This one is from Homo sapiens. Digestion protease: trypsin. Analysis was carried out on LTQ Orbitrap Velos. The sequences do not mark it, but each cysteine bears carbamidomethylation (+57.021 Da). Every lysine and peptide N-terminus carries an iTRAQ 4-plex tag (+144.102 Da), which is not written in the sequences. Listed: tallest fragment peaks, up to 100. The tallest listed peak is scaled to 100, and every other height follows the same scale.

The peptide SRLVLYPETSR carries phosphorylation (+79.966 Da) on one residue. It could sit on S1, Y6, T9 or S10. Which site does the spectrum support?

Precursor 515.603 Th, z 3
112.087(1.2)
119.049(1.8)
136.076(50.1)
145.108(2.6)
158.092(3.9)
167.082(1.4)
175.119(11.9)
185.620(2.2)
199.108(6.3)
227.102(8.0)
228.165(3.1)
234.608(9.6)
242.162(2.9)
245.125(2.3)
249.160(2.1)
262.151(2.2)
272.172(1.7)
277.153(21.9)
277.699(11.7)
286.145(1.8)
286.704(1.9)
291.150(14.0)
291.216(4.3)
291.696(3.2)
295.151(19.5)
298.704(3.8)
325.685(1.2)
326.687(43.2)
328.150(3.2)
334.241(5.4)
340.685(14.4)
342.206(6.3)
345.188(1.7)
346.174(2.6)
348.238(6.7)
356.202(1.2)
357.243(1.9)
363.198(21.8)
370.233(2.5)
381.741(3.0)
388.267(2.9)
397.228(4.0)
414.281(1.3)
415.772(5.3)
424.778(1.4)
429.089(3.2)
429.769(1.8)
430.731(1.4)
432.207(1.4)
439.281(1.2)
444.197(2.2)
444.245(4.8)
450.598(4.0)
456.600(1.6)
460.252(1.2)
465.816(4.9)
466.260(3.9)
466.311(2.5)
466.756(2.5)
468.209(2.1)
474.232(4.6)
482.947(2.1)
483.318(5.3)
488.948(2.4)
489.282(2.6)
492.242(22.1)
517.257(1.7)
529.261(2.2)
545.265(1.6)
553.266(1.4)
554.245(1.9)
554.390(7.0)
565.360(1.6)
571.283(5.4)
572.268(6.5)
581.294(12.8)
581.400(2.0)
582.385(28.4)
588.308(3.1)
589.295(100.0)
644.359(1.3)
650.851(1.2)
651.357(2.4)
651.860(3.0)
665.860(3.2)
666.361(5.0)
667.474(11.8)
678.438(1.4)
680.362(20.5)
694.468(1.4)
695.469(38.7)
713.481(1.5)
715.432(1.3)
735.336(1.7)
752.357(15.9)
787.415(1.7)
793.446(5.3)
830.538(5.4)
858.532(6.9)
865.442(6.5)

The site is S1, and the peptide is written S(+79.97)RLVLYPETSR. S1 accounts for b4++ at 340.685, b4 at 680.362 and y6 at 752.357, which Y6 cannot do. Take y3 at 363.198, y4 at 492.242 and y5 at 589.295: this evidence fits S1 and not T9. S1 fits y3 at 363.198, y4 at 492.242 and y5 at 589.295; the alternative, S10, fails to.

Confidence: 99%
Fragment annotation:
ion	m/z
y5	589.295
immonium Y	136.076
b5-H3PO4	695.469
b4-H3PO4	582.385
y4	492.242
int(LY)	277.153
y3	363.198
b4	680.362
y5++	295.151
y6	752.357
b4++	340.685
b3++	291.150
b3	581.294
y1	175.119
b2++	234.608
int(PE)	227.102
b6-H3PO4	858.532
b5-H3PO4++	348.238
y7	865.442
y5-NH3	572.268
int(PE-CO)	199.108
y5-H2O	571.283
b3-H3PO4	483.318
b5	793.446
y4-H2O	474.232
b5++	397.228
y1-NH3	158.092
b4-H3PO4++	291.696
int(PET)	328.150
b3-H3PO4++	242.162
y3-NH3	346.174
whole tag	145.108
b2-H3PO4	370.233
y2-NH3	245.125
y2	262.151
b2-H3PO4++	185.620
b2	468.209
int(LY-CO)	249.160
prec-H3PO4+++	482.947
y5-H2O++	286.145
b6-H3PO4++	429.769
y3-H2O	345.188
y6-NH3	735.336
immonium R-NH3	112.087